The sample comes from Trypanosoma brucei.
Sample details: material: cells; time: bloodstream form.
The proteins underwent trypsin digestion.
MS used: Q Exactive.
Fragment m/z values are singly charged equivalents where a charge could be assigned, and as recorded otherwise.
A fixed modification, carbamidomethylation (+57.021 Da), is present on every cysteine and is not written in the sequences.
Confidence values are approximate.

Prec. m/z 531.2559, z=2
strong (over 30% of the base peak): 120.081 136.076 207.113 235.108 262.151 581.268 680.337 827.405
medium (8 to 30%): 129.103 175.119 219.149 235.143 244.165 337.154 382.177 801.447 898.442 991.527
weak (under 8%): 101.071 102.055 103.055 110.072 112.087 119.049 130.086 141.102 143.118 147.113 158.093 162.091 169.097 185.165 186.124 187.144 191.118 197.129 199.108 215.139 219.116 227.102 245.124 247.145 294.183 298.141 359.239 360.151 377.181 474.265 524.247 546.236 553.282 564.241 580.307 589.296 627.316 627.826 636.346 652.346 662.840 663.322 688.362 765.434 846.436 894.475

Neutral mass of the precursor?
1060.497 Da, calculated as (m/z − 1.00728) × 2.

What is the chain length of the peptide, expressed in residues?
It has 9 residues.

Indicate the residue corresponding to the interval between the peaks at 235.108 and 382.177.
Gap: 147.069 | Match: phenylalanine (F) | Residue mass: 147.068

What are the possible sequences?
1. YAFVGFDSR, confident

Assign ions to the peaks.
175.119 y1 | 262.151 y2 | 377.181 y3 | 524.247 y4 | 581.268 y5 | 680.337 y6 | 827.405 y7 | 898.442 y8 | 235.108 b2 | 382.177 b3 | 158.093 y1-NH3 | 245.124 y2-NH3 | 360.151 y3-NH3 | 564.241 y5-NH3 | 207.113 a2 | 219.149 internal-FV-CO | 247.145 internal-FV | 112.087 imm R-NH3 | 120.081 imm F | 136.076 imm Y